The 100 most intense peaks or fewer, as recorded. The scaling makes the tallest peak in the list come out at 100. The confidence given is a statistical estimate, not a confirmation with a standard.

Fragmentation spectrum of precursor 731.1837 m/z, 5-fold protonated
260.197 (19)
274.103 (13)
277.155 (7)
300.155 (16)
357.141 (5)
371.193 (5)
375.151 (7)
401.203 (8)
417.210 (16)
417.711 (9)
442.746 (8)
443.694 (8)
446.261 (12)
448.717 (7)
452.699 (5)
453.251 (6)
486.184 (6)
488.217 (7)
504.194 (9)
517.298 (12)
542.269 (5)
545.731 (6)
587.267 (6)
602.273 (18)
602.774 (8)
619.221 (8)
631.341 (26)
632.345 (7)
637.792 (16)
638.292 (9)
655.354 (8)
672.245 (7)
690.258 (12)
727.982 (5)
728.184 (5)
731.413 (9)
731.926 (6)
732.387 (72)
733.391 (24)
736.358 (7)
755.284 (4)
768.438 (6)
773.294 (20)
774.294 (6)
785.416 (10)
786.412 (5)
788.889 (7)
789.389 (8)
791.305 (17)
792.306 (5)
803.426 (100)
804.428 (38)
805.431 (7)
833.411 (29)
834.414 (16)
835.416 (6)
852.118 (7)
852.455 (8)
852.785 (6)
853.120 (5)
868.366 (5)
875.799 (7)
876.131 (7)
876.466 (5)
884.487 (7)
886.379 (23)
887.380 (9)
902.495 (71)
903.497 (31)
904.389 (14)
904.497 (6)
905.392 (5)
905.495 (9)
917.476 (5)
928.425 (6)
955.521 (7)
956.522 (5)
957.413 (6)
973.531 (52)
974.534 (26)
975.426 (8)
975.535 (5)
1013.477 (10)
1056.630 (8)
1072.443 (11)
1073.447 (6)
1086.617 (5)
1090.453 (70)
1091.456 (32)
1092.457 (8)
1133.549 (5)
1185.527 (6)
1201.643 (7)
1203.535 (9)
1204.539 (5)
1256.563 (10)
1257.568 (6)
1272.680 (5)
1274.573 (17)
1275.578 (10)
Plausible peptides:
#1 EYKEHLNLALDGRPNIVIDDGGDLVHLLHTER - 0.90
Modified residues: none
Molecular formula: C160H255N47O51
Calculated mass: 3650.8805 Da
Mass error: +0.4 ppm
Bond coverage: 7 of 31
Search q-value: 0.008
Protein match: Adenosylhomocysteinase (ahcY, A3DEQ3)
Position in protein: 105-136
Observed mass: 3650.882 Da
Stretches of unproven order: E1-L8, L10-I18, D19-V25, H29-R32
Peak assignments: 448.72 b7-H2O++, 453.25 y7++, 542.27 y4, 655.35 y5, 768.44 y6, 788.89 y14++, 789.39 y14++ isotope, 852.12 y23+++, 852.46 y23+++ isotope, 852.79 y23+++ 2nd isotope, 853.12 y23+++ 3rd isotope, 875.80 y24+++, 876.13 y24+++ isotope, 876.47 y24+++ 2nd isotope, 905.50 y7, 1272.68 y11-NH3

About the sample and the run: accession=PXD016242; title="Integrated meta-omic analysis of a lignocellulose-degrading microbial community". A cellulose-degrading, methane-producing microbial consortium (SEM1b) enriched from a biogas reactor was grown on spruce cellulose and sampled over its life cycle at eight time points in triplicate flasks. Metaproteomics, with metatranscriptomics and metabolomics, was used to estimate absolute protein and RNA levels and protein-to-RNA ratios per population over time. The sample: organism: SEM1b microbial consortium (Ruminiclostridium thermocellum, Coprothermobacter proteolyticus, Methanothermobacter thermautotrophicus and others); material: cells from culture; medium: spruce cellulose medium; time: 23 h. Protease for the digest: trypsin. Spectra were recorded on Q Exactive using HCD fragmentation.